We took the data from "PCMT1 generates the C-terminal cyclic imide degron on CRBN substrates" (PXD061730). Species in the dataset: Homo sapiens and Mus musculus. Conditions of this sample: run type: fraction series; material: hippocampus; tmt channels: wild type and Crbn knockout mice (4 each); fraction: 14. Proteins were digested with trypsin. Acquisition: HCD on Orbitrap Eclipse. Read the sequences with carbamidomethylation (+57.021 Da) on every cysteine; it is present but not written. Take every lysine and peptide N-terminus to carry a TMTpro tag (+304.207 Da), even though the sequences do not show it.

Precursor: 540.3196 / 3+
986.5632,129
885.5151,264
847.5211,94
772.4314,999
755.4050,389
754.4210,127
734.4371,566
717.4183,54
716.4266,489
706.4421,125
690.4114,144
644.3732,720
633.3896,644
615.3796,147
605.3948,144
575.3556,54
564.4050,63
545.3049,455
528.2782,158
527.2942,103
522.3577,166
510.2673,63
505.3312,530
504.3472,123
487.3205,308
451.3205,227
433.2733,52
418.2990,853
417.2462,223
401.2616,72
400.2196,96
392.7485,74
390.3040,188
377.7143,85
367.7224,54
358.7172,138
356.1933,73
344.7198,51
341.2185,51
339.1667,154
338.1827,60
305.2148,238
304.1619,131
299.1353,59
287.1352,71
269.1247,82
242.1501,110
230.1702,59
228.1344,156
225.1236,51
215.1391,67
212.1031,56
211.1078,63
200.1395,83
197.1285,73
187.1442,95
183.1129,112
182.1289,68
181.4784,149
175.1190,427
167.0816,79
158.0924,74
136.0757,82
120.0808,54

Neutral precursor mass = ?
The expression (m/z − 1.00728) × 3 evaluates to 1617.937 Da.

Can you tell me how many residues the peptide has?
Residues: 11.

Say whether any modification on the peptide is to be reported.
No.

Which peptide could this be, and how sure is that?
LSQTLQVQLER, probability 0.99

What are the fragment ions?
175.1190,y1
304.1619,y2
417.2462,y3
545.3049,y4
644.3732,y5
772.4314,y6
885.5151,y7
986.5632,y8
418.2990,b1
505.3312,b2
633.3896,b3
734.4371,b4
847.5211,b5
158.0924,y1-NH3
287.1352,y2-NH3
400.2196,y3-NH3
527.2942,y4-H2O
528.2782,y4-NH3
754.4210,y6-H2O
755.4050,y6-NH3
377.7143,y6-H2O++
487.3205,b2-H2O
615.3796,b3-H2O
716.4266,b4-H2O
390.3040,a1
605.3948,a3
706.4421,a4
187.1442,int. TL-CO
197.1285,int. TL-H2O
200.1395,int. QV-CO
215.1391,int. TL
228.1344,int. QV
242.1501,int. LQ
341.2185,int. LQV
356.1933,int. QVQ
305.2148,whole tag